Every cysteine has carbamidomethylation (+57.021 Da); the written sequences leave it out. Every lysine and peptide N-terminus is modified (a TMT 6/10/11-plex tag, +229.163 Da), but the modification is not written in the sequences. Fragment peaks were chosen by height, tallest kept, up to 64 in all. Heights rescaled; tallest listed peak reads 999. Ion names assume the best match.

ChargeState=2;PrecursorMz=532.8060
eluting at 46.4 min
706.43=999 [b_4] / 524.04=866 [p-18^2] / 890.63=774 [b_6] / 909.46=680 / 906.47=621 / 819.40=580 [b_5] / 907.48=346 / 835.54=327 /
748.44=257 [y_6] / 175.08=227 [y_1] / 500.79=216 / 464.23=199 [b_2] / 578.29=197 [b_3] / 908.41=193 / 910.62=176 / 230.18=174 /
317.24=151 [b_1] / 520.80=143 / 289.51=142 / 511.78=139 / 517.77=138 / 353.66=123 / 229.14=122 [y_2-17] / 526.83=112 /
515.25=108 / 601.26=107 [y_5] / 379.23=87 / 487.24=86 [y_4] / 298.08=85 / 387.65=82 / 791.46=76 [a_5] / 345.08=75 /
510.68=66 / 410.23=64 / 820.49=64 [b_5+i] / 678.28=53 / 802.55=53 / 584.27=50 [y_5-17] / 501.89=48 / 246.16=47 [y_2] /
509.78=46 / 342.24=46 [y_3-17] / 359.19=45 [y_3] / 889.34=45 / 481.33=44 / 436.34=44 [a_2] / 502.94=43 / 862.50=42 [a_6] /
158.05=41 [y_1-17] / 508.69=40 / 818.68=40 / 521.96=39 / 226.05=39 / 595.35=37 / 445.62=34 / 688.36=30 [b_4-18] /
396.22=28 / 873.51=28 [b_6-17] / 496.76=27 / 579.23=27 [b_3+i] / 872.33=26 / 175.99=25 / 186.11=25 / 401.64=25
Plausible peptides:
* SFNQIAR (99%)
Monoisotopic mass: 1063.5977 Da; Error: -0.3 ppm; Share of listed intensity explained: 51%; Bonds covered: 6 of 6; Taxon: Homo sapiens; Precursor neutral mass: 1063.597 Da; Termini: one end was not made by the enzyme

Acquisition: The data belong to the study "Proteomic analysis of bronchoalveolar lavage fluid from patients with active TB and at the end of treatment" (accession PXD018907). This sample is of Homo sapiens origin. Sample conditions: material: bronchoalveolar lavage fluid supernatant; mixed groups: active TB pretreatment and end of treatment in one TMT set; extract: albumin and IgG depleted, C18 StageTip fractionated peptides; fraction: fraction 4. The protease used was trypsin. The measurements used Orbitrap Fusion Lumos as the mass spectrometer and CID for fragmentation. Fragments were measured at unit resolution, so match them within 0.5 m/z.